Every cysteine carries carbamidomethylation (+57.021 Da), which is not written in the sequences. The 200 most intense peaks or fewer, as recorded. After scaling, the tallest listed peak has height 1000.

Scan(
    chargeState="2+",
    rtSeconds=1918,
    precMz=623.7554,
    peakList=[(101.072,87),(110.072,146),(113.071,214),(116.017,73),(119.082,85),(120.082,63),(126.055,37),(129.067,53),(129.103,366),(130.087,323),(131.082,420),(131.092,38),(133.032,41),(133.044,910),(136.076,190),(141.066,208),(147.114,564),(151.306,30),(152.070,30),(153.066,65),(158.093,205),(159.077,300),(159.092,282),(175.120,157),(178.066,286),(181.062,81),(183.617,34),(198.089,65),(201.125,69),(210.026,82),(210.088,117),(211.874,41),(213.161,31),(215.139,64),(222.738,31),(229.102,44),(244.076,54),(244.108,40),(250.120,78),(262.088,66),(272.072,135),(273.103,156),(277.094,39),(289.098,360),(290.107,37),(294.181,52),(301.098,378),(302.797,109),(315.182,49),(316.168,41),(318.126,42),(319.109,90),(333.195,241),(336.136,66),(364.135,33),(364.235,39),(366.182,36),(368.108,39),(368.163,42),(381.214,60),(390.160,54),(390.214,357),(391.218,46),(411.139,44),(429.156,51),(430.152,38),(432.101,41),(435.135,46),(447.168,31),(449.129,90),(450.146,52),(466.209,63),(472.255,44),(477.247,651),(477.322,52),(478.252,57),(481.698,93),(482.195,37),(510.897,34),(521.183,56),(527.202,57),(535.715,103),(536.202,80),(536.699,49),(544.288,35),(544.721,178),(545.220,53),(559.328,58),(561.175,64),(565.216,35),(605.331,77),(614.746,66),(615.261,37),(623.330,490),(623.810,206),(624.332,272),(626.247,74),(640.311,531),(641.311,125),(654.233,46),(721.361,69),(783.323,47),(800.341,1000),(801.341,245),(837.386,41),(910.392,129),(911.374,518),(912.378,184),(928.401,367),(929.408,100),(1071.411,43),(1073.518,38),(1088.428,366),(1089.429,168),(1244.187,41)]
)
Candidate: GTCQCYSGWK (prob. 99%)
Modified residues: only the fixed ones
Calculated mass: 1245.4907 Da
Bond coverage: 8 of 9
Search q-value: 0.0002
Precursor neutral mass: 1245.496 Da
Interpreted peaks:
  147.114 y1+
  333.195 y2+
  390.214 y3+
  477.247 y4+
  640.311 y5+
  800.341 y6+
  928.401 y7+
  1088.428 y8+
  544.721 y8++
  159.077 b2+
  319.109 b3+
  447.168 b4+
  129.103 y1-H2O+
  130.087 y1-NH3+
  315.182 y2-H2O+
  316.168 y2-NH3+
  783.323 y6-NH3+
  910.392 y7-H2O+
  911.374 y7-NH3+
  1071.411 y8-NH3+
  535.715 y8-H2O++
  536.202 y8-NH3++
  141.066 b2-H2O+
  301.098 b3-H2O+
  429.156 b4-H2O+
  131.082 a2+
  614.746 precursor-H2O++
  244.076 TC-H2O internal
  244.108 GW internal
  262.088 TC internal
  289.098 CQ internal
  449.129 CQC internal
  101.072 immonium Q
  133.044 immonium C(cam)
  136.076 immonium Y
  159.092 immonium W
  131.092 y1-NH3+ isotope
  391.218 y3+ isotope
  478.252 y4+ isotope
  536.699 y8-NH3++ isotope
  545.220 y8++ isotope
  641.311 y5+ isotope
  801.341 y6+ isotope
  912.378 y7-NH3+ isotope
  929.408 y7+ isotope
  1089.429 y8+ isotope

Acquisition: Species in the dataset: Mus musculus and Rattus norvegicus. Proteolysis: trypsin. Dissociation method: HCD.